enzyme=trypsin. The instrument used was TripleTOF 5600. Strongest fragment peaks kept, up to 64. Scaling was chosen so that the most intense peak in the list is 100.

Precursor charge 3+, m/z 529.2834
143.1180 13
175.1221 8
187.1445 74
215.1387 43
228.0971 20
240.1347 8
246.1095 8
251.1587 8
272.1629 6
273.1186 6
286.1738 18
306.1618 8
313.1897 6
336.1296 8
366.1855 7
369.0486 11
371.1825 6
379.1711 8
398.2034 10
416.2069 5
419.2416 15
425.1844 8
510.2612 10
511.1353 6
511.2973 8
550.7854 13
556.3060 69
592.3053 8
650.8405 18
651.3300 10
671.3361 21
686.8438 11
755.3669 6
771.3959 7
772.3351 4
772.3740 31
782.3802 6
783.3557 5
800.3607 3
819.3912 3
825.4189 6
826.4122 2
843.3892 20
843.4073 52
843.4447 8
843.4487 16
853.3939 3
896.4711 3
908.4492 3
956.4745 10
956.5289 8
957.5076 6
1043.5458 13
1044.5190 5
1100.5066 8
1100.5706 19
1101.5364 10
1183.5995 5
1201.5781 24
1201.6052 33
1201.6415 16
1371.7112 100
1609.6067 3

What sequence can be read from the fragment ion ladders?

The 3+ precursor at m/z 529.2834 corresponds to a neutral mass of 1584.828 Da.

y series (read from the C-terminus; start 19.018, water plus a proton):
y1 175.1221: +156.1043 = R
y2 306.1618: +131.0397 = M
y3 419.2416: +113.0798 = L/I
y4 556.3060: +137.0644 = H
y5 671.3361: +115.0301 = D
y6 772.3740: +101.0379 = T
y7 843.4073: +71.0333 = A
y 1201.6052: +358.1979 = a gap (residues unknown)
y 1371.7112: +170.1060 = possibly A + V, or G + L/I (order not shown)
From the last y ion up to MH+: 214.12 = possibly L/I + T (order not shown)

b-ion ladder, read starting at the N-terminus, from a single proton (1.007):
b2 215.1387: +214.1314 = possibly L/I + T (order not shown)
b3 286.1738: +71.0351 = A

Between the cleavages of b 286.1738 and y 1201.6052, by the precursor mass: 99.06 = V

So far the sequence reads [gap 214.1314]AV[gap 358.1979]ATDHLMR, with masses in place of the unread parts. Each L may be isoleucine.

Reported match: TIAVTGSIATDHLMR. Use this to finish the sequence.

TI accounts for the 214.1314 gap (calc. 214.132).
TGSI accounts for the 358.1979 gap (calc. 358.185).
Peptide mass: 1584.829 Da (calculated).

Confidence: 0.99
Ions assigned:
- 1371.71: y13
- 187.14: a2
- 556.31: y4
- 843.41: y7
- 215.14: b2
- 1201.61: y11
- 772.37: y6
- 671.34: y5
- 228.10: int TGS-H2O
- 1100.57: y10
- 650.84: y12++
- 286.17: b3
- 419.24: y3
- 550.79: y10++
- 1043.55: y9
- 592.31: y11-H2O++
- 306.16: y2
- 175.12: y1
- 246.11: int TGS
- 272.16: int AVT
- 825.42: y7-H2O
- 1183.60: y11-H2O